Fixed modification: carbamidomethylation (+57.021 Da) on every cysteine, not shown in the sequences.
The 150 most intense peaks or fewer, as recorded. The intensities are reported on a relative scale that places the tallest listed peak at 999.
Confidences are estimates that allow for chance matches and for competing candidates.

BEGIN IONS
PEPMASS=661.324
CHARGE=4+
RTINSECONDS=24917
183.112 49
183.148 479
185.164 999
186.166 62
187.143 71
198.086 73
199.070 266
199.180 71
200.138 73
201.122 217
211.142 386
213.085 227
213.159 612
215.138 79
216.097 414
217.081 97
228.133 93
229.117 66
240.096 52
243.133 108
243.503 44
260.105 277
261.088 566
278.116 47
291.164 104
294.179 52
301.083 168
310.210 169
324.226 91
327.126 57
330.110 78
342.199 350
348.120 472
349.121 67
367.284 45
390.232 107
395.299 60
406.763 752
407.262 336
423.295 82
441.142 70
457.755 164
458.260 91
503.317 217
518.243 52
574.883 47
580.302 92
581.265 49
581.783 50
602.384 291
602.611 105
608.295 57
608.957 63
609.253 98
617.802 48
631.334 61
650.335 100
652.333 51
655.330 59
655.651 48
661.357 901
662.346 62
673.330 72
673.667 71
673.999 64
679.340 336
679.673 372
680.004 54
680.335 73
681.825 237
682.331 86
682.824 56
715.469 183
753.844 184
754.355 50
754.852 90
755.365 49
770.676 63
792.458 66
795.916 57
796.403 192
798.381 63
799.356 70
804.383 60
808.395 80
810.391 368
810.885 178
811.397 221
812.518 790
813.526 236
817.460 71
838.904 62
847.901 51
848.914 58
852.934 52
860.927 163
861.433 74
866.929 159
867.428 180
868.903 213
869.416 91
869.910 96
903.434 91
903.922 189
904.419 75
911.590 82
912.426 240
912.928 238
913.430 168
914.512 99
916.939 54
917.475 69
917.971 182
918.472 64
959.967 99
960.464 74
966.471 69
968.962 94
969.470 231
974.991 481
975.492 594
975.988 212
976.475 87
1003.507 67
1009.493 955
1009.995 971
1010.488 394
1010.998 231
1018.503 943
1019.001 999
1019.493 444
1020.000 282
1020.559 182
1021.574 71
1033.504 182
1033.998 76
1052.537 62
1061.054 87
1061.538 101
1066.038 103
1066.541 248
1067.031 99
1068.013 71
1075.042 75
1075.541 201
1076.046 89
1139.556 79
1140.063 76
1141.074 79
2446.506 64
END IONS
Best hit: VLEVTHLIDHYRDEIDSIESQM
Certainty: firm, 99%
Modified residues: none
Calculated mass: 2641.2694 Da
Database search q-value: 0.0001
From protein: Dynein regulatory complex subunit 3 (TRIADDRAFT_20807, B3RMW3)
Residues: 492-513
Neutral mass: 2641.267 Da
Peaks accounted for: y2+ = 278.116 | b2+ = 213.159 | b3+ = 342.199 | b7+ = 792.458 | b9+ = 1020.559 | b13++ = 796.403 | b14++ = 860.927 | b15++ = 917.475 | b16++ = 974.991 | b16+++ = 650.335 | b17++ = 1018.503 | b17+++ = 679.340 | b18++ = 1075.042 | b19++ = 1139.556 | y2-H2O+ = 260.105 | y2-NH3+ = 261.088 | y3-NH3+ = 348.120 | b16-NH3++ = 966.471 | b17-H2O++ = 1009.493 | b18-H2O++ = 1066.038 | b18-NH3++ = 1066.541 | a2+ = 185.164 | a2+ 13C = 186.166 | y3-NH3+ 13C = 349.121 | b17+++ 13C = 679.673 | b17+++ 13C2 = 680.004 | b17+++ 13C3 = 680.335 | b14++ 13C = 861.433 | b16++ 13C = 975.492 | b16++ 13C2 = 975.988 | b17-H2O++ 13C = 1009.995 | b17-H2O++ 13C2 = 1010.488 | b17-H2O++ 13C3 = 1010.998 | b17++ 13C = 1019.001 | b19++ 13C = 1140.063

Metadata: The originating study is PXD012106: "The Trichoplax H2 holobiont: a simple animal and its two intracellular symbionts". The sample was sourced from Trichoplax sp. H2. The proteins were cleaved with trypsin. Which instrument and fragmentation? Q Exactive and HCD.